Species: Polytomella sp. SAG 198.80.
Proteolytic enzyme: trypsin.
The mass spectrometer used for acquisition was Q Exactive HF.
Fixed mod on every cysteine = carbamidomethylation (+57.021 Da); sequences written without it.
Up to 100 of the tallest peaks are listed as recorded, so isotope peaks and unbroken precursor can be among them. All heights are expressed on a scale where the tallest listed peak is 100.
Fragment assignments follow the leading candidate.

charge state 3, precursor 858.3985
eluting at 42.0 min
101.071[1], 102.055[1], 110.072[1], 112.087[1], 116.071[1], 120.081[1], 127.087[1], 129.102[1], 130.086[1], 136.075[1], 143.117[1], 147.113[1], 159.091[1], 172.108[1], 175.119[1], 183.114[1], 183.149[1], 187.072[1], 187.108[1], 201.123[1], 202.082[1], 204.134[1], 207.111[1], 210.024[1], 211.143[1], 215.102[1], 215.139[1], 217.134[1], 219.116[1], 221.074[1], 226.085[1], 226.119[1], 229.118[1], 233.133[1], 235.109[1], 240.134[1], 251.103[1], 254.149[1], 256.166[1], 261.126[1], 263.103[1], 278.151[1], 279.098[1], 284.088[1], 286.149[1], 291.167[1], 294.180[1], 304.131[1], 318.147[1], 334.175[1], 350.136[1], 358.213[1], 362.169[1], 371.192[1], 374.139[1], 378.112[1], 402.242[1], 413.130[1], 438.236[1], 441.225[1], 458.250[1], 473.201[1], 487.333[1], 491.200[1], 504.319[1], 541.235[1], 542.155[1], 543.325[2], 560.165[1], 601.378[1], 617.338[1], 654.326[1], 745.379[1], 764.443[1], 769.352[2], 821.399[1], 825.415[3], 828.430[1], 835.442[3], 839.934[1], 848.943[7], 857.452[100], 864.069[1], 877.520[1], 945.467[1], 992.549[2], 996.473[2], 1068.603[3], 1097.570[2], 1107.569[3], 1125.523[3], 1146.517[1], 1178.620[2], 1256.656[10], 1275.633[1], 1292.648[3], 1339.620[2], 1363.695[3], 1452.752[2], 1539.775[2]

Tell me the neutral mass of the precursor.
2572.174 Da = 3 × (m/z − 1.00728).

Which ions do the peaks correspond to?
175.12 (y1 +R) | 487.33 (y4 +ALK) | 601.38 (y5 +N) | 764.44 (y6 +Y) | 877.52 (y7 +L) | 992.55 (y8 +D) | 1107.57 (y9 +D) | 1178.62 (y10 +A) | 1292.65 (y11 +N) | 1363.70 (y12 +A) | 821.40 (y14^2 +DY) | 187.07 (b2 +EG) | 1275.63 (y11-NH3) | 284.09 (b3-H2O) | 413.13 (b4-H2O) | 560.17 (b5-H2O) | 102.06 (a1) | 256.17 (int VGV) | 304.13 (int M(+15.99)VG) | 350.14 (int DYA) | 371.19 (int GVVD) | 112.09 (immonium R-NH3) | 136.08 (immonium Y)

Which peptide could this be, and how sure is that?
EGDEM(+15.99)VGVVDYANADDLYNALKR - near certain
Probable co-eluting peptide: VEFDVENIDYNVMK (2+, m/z 857.90): 147.11 (y1) | 229.12 (b2) | 278.15 (y2) | 654.33 (y5) | 769.35 (y6) | 996.47 (y8) | 1125.52 (y9) | 1339.62 (y11)